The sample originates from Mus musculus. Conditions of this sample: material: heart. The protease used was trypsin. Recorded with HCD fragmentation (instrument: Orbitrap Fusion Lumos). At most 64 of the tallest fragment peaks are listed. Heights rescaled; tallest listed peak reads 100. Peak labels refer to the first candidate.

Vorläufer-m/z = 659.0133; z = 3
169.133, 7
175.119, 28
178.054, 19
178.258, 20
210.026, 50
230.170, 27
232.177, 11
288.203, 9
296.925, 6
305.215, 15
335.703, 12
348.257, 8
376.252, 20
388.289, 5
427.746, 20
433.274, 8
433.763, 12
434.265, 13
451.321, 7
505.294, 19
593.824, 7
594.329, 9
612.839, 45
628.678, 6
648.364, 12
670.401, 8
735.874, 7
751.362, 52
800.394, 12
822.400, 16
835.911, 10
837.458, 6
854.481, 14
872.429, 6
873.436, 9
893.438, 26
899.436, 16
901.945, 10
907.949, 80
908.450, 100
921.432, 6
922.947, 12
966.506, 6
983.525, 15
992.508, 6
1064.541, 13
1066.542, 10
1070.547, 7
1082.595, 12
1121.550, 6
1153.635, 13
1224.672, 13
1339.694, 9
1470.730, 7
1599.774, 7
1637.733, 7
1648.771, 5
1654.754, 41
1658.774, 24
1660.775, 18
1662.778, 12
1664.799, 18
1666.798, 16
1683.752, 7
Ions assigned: {"b(4)": 751.362, "y(8)^2+": 612.839, "y(1)": 175.119, "b(6)": 893.438, "y(4)^2+": 427.746, "b(1)": 376.252, "b(2)": 505.294, "b(5)": 822.400, "y(5)": 983.525, "whole tag": 305.215, "y(4)": 854.481, "y(8)": 1224.672, "y(7)": 1153.635, "y(6)": 1082.595, "y(11)^2+": 800.394, "y(9)": 1339.694, "a(1)": 348.257, "y(10)^2+": 735.874, "y(10)": 1470.730, "y(11)": 1599.774, "y(4)-NH3": 837.458, "y(5)-NH3": 966.506, "b(7)": 992.508, "b(8)": 1121.550}
Proposed peptide: [TMTpro]-AEMDAAVESC[Carbamidomethyl]K[TMTpro]R
Est. probability: 0.99
Elemental formula: C69[13C]14H141N19[15N]4O27S2
Matched intensity: 36%
Bonds covered: 9 of 11
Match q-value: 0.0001
Organism: Mus musculus
Neutral mass: 1974.018 Da
Residues the ladder does not order: S9-K11